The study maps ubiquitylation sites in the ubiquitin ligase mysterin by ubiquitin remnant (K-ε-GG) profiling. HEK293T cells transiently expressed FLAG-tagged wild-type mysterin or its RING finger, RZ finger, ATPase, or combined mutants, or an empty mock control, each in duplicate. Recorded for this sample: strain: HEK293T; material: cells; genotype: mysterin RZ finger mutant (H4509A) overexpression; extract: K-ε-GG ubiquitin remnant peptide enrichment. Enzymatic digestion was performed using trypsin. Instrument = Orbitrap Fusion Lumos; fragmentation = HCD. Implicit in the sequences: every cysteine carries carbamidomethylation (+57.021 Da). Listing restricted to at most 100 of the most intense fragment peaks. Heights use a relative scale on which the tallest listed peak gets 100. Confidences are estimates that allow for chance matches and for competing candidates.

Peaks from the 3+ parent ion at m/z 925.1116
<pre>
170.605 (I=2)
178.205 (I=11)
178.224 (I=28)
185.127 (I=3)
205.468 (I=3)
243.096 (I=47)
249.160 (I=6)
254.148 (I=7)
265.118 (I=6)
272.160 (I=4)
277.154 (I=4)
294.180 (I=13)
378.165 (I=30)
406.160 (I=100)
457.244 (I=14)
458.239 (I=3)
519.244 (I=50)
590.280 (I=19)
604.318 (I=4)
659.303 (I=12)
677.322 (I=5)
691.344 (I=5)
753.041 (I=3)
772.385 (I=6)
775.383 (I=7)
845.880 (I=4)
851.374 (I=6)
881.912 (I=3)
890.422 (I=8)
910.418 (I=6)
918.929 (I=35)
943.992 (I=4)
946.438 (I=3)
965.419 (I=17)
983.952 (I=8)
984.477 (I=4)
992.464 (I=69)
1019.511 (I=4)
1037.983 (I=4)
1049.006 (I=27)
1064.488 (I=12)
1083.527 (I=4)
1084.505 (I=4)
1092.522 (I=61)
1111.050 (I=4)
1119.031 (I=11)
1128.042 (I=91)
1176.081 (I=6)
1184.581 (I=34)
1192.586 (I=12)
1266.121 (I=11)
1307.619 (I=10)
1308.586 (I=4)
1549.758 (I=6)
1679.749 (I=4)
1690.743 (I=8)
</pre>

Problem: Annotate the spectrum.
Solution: b_3+ (406.16); y_18++ (1128.04); y_15++ (992.46); y_17++ (1092.52); b_4+ (519.24); b_2+ (243.10); y_14++ (918.93); y_19++ (1184.58); a_3+ (378.17); y_16++ (1049.01); b_5+ (590.28); y_7+ (965.42); y_3+ (457.24); y_2+ (294.18); y_8+ (1064.49); y_9+ (1192.59); b_6-H2O+ (659.30); y_18-H2O++ (1119.03); y_20++ (1266.12); y_10+ (1307.62); y_13++ (890.42); y_15-NH3++ (983.95); y_11++ (775.38); LAS-H2O internal (254.15); y_19-NH3++ (1176.08); b_7-H2O+ (772.39); y_11+ (1549.76); y_6+ (851.37); y_14-NH3++ (910.42); b_6+ (677.32); y_5+ (691.34); y_2-NH3+ (277.15); LAS internal (272.16); y_4+ (604.32); y_17-H2O++ (1083.53); y_13-NH3++ (881.91); LA internal (185.13)

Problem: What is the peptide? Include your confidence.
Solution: [+42.0106]-AEYLASIFGTEK[+114.0429]DKVNCSFYFK, firm, 98%